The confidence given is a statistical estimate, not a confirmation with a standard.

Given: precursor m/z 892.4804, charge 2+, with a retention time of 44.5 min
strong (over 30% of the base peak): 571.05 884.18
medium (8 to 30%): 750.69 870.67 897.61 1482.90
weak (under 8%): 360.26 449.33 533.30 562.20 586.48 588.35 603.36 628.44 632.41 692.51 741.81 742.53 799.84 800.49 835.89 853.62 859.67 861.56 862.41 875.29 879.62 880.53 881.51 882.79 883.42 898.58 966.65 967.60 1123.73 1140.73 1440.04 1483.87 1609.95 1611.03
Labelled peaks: 449.33 = y9++, 571.05 = y11++, 632.41 = y6, 750.69 = y14++, 800.49 = y8, 870.67 = b8-NH3, 879.62 = y9-H2O, 883.42 = precursor-H2O++, 897.61 = y9, 898.58 = y9 M+1, 1482.90 = y14-NH3, 1483.87 = y14-NH3 M+1, 1609.95 = b16, 1611.03 = b16 M+1
Candidate peptides:
1. NAVPFDSRPPAVTSGIR 0.99
Mods: none
Precursor mass error: +4.8 ppm
Share of listed intensity explained: 64%
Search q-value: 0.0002
Observed mass: 1782.946 Da

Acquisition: The origin of the sample is Acidithiobacillus caldus. Sample details: strain: DSM 8584; genome: GCF_000175575.2; setting: axenic continuous culture, 38 °C; medium: Mackintosh basal salt medium with 5 mM potassium tetrathionate, pH 2.0. The proteins underwent trypsin digestion. Instrument: LTQ Orbitrap Elite, CID. Fragments were measured at unit resolution, so match them within 0.5 m/z.